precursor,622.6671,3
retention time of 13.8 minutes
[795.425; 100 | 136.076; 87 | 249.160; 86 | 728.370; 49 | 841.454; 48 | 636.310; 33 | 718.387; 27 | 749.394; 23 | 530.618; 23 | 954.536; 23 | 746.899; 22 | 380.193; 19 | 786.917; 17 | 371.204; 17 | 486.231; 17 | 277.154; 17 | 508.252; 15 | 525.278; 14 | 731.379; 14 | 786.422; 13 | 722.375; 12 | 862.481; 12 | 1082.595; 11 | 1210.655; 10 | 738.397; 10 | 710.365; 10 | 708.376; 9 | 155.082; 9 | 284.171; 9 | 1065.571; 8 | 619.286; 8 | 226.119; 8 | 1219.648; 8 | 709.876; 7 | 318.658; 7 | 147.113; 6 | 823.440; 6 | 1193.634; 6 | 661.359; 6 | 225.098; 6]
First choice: YLPGPQQQIIK(gg)DSHK
Confidence in the match: 0.99
PTMs: a diglycine remnant of ubiquitin on K11
Formula: C83H132N24O25
Theoretical neutral mass: 1864.9795 Da
Mass error: -0.0 ppm
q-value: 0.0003
Measured neutral mass: 1864.979 Da
Order taken from the database: Y1-L2, P5-Q6
Identified fragments: 147.113 y1, 284.171 y2, 371.204 y3, 486.231 y4, 728.370 y5, 841.454 y6, 954.536 y7, 1082.595 y8, 1210.655 y9, 718.387 y11++, 746.899 y12++, 795.425 y13++, 530.618 y13+++, 277.154 b2, 710.365 y5-H2O, 823.440 y6-H2O, 1065.571 y8-NH3, 1193.634 y9-NH3, 709.876 y11-NH3++, 786.422 y13-H2O++, 786.917 y13-NH3++, 249.160 a2, 155.082 int(PG), 225.098 int(SH), 226.119 int(PQ), 380.193 int(PGPQ), 508.252 int(PGPQQ), 636.310 int(PGPQQQ), 136.076 immonium Y

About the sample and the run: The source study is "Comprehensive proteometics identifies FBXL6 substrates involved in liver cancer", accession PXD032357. The analysed material came from Mus musculus. Recorded for this sample: material: liver tissue; health: hepatocellular carcinoma. The sample was digested using trypsin. Mass spectrometer Orbitrap Fusion, fragmentation HCD.